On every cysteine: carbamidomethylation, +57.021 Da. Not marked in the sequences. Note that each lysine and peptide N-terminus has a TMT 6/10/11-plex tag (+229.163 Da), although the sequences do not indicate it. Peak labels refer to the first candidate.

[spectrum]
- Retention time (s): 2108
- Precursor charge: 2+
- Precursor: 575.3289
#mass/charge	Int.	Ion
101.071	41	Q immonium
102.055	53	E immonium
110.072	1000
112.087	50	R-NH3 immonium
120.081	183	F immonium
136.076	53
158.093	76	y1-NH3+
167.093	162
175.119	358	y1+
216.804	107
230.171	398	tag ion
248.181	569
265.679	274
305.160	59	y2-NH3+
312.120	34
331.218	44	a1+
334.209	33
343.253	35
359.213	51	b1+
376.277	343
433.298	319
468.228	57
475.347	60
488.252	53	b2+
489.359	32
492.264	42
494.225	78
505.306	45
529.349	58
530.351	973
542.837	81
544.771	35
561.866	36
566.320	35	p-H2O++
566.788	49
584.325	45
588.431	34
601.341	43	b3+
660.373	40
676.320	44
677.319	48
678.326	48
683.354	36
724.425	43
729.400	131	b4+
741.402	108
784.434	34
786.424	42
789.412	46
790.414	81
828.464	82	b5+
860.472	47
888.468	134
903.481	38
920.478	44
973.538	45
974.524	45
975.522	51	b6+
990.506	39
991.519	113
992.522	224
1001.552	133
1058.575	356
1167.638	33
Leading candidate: EELQVFR (medium); alternatively EEIQVFR (very low)

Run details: Sample origin: Rattus norvegicus. Sample details: material: adenohypophysis; multiplexed conditions: negative control and GnRH (gonadorelin) treated. Cleavage enzyme: trypsin. Setup: Q Exactive HF, HCD.